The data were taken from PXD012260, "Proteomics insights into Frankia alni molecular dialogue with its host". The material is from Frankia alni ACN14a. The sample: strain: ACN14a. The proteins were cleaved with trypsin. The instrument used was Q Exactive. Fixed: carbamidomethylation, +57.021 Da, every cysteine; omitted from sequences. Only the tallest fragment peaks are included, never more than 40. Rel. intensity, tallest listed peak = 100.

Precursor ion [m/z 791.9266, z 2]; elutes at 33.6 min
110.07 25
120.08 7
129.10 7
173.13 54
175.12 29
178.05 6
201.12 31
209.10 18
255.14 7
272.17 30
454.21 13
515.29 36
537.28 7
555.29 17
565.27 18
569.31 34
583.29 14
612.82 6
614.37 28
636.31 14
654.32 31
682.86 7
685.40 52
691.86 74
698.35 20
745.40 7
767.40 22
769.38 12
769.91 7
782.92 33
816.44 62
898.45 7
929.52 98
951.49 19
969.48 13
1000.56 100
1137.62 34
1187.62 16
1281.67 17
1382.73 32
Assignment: TVTGSHALMAVGSVPR - fairly confident
Elemental formula: C67H115N21O21S
Calculated monoisotopic mass: 1581.8297 Da
Precursor error: +5.6 ppm
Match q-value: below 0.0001
From protein: NAD(P)H dehydrogenase (quinone) (FRAAL1206, Q0RRF1)
Taxon: Frankia alni
Precursor neutral mass: 1581.839 Da
Order not fixed by the main ion series: T1-V2, G12-V14
Ion assignments:
| m/z | ion |
|---|---|
| 110.07 | immonium H |
| 173.13 | a2 |
| 175.12 | y1 |
| 201.12 | b2 |
| 209.10 | int HA |
| 255.14 | y2-NH3 |
| 272.17 | y2 |
| 515.29 | y5 |
| 555.29 | a6 |
| 565.27 | b6-H2O |
| 569.31 | y11^2 |
| 583.29 | b6 |
| 612.82 | y12^2 |
| 614.37 | y6 |
| 636.31 | b7-H2O |
| 654.32 | b7 |
| 682.86 | y14-H2O^2 |
| 685.40 | y7 |
| 691.86 | y14^2 |
| 767.40 | b8 |
| 782.92 | precursor-H2O^2 |
| 816.44 | y8 |
| 898.45 | b9 |
| 929.52 | y9 |
| 969.48 | b10 |
| 1000.56 | y10 |
| 1137.62 | y11 |
| 1281.67 | y13 |
| 1382.73 | y14 |